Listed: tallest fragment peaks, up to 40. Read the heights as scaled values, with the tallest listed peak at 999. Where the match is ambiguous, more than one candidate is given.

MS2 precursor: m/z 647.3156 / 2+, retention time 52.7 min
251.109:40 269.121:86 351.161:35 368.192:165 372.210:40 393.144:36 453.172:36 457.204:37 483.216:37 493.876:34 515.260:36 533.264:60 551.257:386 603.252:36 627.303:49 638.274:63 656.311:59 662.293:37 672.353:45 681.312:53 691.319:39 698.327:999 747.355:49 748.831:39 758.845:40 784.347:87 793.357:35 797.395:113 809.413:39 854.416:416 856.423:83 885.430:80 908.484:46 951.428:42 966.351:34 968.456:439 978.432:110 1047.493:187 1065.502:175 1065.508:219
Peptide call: IDPNGVFGTSMR - 0.99
Modified residues: none; Elemental formula: C55H88N16O18S; Theoretical neutral mass: 1292.6183 Da; Error: -1.3 ppm; Share of listed intensity explained: 68%; Neutral mass: 1292.617 Da; Residues whose order the peaks leave open: I1-D2, G8-R12
Fragment matches:
| m/z | ion |
|---|---|
| 551.257 | y5 |
| 698.327 | y6 |
| 797.395 | y7 |
| 854.416 | y8 |
| 968.456 | y9 |
| 1065.508 | y10 |
| 533.264 | y10++ |
| 951.428 | y9-NH3 |
| 1047.493 | y10-H2O |
| 269.121 | int(PNG) |
| 368.192 | int(PNGV) |
| 515.260 | int(PNGVF) |

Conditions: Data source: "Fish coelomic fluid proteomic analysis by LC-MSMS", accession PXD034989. Protease used: trypsin. The data come from timsTOF Pro.